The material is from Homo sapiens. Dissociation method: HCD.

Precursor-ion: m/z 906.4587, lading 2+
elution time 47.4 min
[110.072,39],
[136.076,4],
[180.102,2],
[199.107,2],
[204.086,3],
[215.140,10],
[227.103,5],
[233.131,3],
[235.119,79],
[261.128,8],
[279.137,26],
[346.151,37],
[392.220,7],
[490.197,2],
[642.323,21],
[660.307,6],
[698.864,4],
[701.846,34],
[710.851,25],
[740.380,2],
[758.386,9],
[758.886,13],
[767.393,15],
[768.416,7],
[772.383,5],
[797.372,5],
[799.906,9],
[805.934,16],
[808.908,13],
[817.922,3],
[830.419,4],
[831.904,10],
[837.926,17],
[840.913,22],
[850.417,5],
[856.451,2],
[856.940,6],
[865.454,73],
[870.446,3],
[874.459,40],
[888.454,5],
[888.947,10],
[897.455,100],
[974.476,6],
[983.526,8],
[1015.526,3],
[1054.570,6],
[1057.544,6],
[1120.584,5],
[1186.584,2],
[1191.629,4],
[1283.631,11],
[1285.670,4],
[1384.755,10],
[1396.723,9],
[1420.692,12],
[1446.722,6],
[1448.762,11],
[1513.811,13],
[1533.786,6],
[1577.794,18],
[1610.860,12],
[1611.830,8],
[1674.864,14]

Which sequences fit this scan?
HPEYNRPLLANDLM[Oxidation]L, probability 99%

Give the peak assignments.
* 897.455 = prec-18^2+
* 235.119 = b(2)
* 874.459 = prec-64^2+
* 110.072 = immonium H
* 346.151 = b(3)-18
* 701.846 = b(12)-18^2+
* 279.137 = y(2)
* 710.851 = b(12)^2+
* 840.913 = b(14)^2+
* 1577.794 = y(13)
* 837.926 = y(14)^2+
* 805.934 = y(14)-64^2+
* 767.393 = b(13)^2+
* 1674.864 = y(14)
* 758.886 = b(13)-17^2+
* 1610.860 = y(14)-64
* 1420.692 = b(12)
* 1448.762 = y(12)
* 831.904 = b(14)-18^2+
* 1384.755 = y(12)-64
* 215.140 = y(2)-64
* 758.386 = b(13)-18^2+
* 261.128 = y(2)-18
* 392.220 = y(3)
* 1533.786 = b(13)
* 660.307 = internal PEYNR
* 1120.584 = b(9)
* 227.103 = internal PE
* 797.372 = b(6)
* 1191.629 = b(10)
* 136.076 = immonium Y
* 490.197 = internal NDLM[Oxidation]
* 199.107 = internal PE-28

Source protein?
Kallikrein-4 (KLK4, Q9Y5K2), residues 105 to 119.

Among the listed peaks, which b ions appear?
b2, b6, b9, b10, b12, b13 and b14.